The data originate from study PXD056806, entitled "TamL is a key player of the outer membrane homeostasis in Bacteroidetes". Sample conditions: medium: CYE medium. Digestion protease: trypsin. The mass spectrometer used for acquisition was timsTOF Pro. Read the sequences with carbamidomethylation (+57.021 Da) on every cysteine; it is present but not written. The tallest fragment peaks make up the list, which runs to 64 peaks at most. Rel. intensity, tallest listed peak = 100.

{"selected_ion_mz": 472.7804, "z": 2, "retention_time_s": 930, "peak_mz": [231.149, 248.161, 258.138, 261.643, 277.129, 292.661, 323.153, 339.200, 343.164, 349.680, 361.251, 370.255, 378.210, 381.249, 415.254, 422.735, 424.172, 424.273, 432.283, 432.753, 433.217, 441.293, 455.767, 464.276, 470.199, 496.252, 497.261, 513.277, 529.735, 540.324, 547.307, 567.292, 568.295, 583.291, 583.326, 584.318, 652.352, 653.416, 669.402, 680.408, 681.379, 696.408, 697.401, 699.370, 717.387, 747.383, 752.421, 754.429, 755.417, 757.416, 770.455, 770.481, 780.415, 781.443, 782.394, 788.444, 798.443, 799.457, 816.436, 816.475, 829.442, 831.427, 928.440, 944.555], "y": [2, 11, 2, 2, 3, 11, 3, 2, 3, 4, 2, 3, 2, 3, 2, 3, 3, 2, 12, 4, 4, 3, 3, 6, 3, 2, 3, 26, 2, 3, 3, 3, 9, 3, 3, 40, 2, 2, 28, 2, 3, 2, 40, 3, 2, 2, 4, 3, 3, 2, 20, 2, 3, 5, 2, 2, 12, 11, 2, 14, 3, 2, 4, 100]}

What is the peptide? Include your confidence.
RLQDALTK
Estimated probability: 99%

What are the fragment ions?
944.555 -> parent; 697.401 -> b6; 584.318 -> b5; 669.402 -> a6; 513.277 -> b4; 770.455 -> y7-18; 798.443 -> b7; 432.283 -> y4; 292.661 -> b5^2+; 248.161 -> y2; 464.276 -> parent-17^2+; 547.307 -> y5; 567.292 -> b5-17; 370.255 -> a3; 496.252 -> b4-17; 415.254 -> y4-17; 788.444 -> y7; 361.251 -> y3

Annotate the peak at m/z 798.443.
Assignment for m/z 798.443: b7, i.e. the first 7 residues (RLQDALT), charge 1+.